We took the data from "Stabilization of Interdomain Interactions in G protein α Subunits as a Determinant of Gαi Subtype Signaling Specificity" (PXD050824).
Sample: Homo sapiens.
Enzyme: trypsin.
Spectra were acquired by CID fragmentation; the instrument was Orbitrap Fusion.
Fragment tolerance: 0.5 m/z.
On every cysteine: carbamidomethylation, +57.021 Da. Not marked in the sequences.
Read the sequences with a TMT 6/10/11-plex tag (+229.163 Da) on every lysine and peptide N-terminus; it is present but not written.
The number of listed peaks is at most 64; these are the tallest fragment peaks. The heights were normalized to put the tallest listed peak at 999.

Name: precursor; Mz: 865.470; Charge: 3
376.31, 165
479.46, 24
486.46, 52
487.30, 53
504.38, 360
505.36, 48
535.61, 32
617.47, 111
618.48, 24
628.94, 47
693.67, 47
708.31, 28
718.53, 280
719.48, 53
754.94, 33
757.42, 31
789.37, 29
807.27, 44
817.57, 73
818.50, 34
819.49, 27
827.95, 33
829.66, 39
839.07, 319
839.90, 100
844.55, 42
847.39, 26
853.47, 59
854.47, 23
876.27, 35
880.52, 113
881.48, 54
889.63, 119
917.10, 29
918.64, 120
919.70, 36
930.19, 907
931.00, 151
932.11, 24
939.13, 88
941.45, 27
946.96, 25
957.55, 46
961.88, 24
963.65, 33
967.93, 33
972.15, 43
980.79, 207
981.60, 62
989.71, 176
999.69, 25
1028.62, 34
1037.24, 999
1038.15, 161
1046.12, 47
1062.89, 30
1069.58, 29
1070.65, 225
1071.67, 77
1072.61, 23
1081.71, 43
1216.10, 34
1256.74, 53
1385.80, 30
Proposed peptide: APGMEELIWEQYTVTLQK, probability 99%
Elemental formula: C113[13C]8H190N24[15N]2O34S; Calculated mass: 2593.3868 Da; Bond coverage: 11 of 17; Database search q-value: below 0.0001; Source protein: Tight junction protein 2 (TJP2, Q9UDY2); Position in protein: 21-38; Organism: Homo sapiens; Observed mass: 2593.388 Da; Residues whose order the peaks leave open: A1-E6, I8-W9
Peak labels: y1 (376.31), y2-18 (486.46), y2 (504.38), y2 M+1 (505.36), y3 (617.47), y3 M+1 (618.48), b9^2 (628.94), y4 (718.53), y4 M+1 (719.48), b11^2 (757.42), y5 (817.57), y5 M+1 (818.50), b12^2 (839.07), b6 (844.55), y12^2 (876.27), b13-18^2 (880.52), b13^2 (889.63), y6 (918.64), y6 M+1 (919.70), b14-18^2 (930.19), b14^2 (939.13), b7 (957.55), b15-18^2 (980.79), b15^2 (989.71), b16-18^2 (1037.24), b16^2 (1046.12), b8 or y15^2 (1070.65), y7 (1081.71), b9 (1256.74), b10 (1385.80)